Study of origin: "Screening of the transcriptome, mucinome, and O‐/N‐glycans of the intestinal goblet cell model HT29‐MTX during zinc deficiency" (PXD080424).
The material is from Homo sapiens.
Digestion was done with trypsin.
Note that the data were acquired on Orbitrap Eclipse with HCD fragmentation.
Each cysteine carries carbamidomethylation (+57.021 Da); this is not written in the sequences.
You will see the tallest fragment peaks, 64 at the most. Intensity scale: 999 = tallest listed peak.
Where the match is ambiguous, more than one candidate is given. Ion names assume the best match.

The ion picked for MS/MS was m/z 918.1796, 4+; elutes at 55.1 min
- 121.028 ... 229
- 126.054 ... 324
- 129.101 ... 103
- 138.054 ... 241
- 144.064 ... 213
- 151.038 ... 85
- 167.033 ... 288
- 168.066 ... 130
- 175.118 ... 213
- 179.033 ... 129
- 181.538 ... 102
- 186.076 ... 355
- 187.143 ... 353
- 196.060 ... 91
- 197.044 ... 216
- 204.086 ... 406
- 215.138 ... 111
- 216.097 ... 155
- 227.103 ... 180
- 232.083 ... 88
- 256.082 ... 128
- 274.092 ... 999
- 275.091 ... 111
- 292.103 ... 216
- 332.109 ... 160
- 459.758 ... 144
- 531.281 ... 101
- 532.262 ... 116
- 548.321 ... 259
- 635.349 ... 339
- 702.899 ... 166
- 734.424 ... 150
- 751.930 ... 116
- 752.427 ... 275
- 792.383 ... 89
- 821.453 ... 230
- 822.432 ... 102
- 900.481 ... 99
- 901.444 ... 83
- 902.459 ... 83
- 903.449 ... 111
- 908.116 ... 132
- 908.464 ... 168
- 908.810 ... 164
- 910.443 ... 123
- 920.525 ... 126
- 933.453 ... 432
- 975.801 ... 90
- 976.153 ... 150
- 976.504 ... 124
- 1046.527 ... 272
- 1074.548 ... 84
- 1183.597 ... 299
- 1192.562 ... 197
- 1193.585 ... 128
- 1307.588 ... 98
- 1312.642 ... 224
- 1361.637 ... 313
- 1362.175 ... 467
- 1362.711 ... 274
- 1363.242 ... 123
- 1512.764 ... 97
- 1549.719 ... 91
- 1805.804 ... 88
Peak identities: [(175.118, "y1"), (548.321, "y4"), (635.349, "y5"), (734.424, "y6"), (821.453, "y7"), (459.758, "y8++"), (1192.562, "y10"), (1307.588, "y11"), (1549.719, "y13"), (215.138, "b2"), (900.481, "y8-H2O"), (1512.764, "b14-H2O"), (187.143, "a2"), (138.054, "HexNAc fragment"), (144.064, "HexNAc fragment"), (168.066, "HexNAc-2H2O"), (186.076, "HexNAc-H2O"), (204.086, "HexNAc"), (274.092, "NeuAc-H2O"), (292.103, "NeuAc"), (908.116, "Y0+++"), (216.097, "internal TN")]
Sequence: TLTNEASTKKVELDNCPSVSPYLR, carrying O-linked sugar of composition HexNAc1Hex1NeuAc2 (+947.323 Da) at an undetermined site
Certainty: 0.90
Other candidates: none
Measured neutral mass: 3668.689 Da